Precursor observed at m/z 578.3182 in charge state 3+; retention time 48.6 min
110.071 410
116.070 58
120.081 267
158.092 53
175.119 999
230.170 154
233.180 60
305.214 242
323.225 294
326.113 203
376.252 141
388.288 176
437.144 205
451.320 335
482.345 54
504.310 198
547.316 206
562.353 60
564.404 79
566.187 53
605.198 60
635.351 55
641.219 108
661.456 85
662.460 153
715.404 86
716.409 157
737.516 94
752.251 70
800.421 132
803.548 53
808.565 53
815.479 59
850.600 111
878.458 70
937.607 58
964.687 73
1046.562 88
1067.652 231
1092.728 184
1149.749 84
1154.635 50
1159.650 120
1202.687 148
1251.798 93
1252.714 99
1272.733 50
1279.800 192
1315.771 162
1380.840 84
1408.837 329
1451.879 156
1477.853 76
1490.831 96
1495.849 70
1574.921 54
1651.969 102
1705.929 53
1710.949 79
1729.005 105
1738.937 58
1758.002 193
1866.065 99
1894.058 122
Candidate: [+304.2071]-K[+304.2071]LLEGEEC[+47.9847]R
Estimated confidence: 0.90
Formula: C60[13C]14H127N15[15N]4O25S
Theoretical neutral mass: 1731.9322 Da
Share of listed intensity explained: 28%
Bond coverage: 7 of 8
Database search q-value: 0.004
Neutral mass: 1731.933 Da
Residues the ladder does not order: none
Peak assignments: 175.12 y1, 326.11 y2, 641.22 y5, 737.52 b1, 850.60 b2, 482.35 b3++, 1092.73 b4, 1149.75 b5, 158.09 y1-NH3, 437.14 y3-H2O, 566.19 y4-H2O, 752.25 y6-H2O, 305.21 cleaved tag

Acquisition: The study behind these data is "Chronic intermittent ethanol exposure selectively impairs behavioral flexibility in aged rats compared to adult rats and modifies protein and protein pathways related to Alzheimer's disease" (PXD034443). The sample material stems from Rattus norvegicus. Conditions of this sample: material: hippocampus; time: young adult (8 weeks old at start); tmt mix: ethanol gavage and water gavage rats; fraction: 24. The peptides result from digestion with trypsin. Tandem mass spectra were obtained on Q Exactive HF.